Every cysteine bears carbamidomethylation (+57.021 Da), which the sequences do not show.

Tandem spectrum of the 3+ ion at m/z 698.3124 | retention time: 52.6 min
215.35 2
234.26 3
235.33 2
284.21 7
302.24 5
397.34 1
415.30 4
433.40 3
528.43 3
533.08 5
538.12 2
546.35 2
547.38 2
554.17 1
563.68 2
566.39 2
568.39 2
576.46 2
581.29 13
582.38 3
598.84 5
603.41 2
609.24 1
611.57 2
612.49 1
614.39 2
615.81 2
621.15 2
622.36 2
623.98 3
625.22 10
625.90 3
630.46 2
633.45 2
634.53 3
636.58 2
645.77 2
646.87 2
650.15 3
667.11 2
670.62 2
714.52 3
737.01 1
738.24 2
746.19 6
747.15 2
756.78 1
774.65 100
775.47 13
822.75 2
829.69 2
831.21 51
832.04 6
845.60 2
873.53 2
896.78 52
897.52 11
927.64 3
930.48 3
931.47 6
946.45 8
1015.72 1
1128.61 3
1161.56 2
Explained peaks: y2 at 234.26, y7 at 927.64, y8²⁺ at 533.08, y9²⁺ at 581.29, y10²⁺ at 625.22, y12²⁺ at 746.19, y13²⁺ at 774.65, y14²⁺ at 831.21, y15²⁺ at 896.78, b3 at 302.24, b4 at 433.40, b5 at 546.35, b16²⁺ at 930.48, b3-H2O at 284.21, b4-H2O at 415.30, b7-H2O at 714.52
Proposed sequence: DSVMLGEISPHHDYYDSK, probability 99%
Modified residues: none; Molecular formula: C91H133N23O32S; Theoretical neutral mass: 2091.9208 Da; Error: -2.6 ppm; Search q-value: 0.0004; Source protein: Period circadian protein (per, P07663); Position in protein: 588-605; Observed mass: 2091.915 Da; Stretches of unproven order: D1-V3, E7-I8, H12-D16, S17-K18

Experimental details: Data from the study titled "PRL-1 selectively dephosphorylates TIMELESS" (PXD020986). Organism: Drosophila melanogaster. S2 cells transfected with kinases, tagged TIM/PER and PRL-1 or PRL-1 dsRNA; copper induction, MG132 and cycloheximide; immunoprecipitation, SDS-PAGE band excision, in-gel digestion; LTQ Orbitrap Elite phosphosite identification (Proteome Discoverer msf results). Sample details: strain: S2; material: cells, immunoprecipitated gel band. enzyme=trypsin. Tandem mass spectra were obtained on LTQ Orbitrap Elite by means of CID fragmentation. Expect fragment mass errors of up to 0.5 m/z.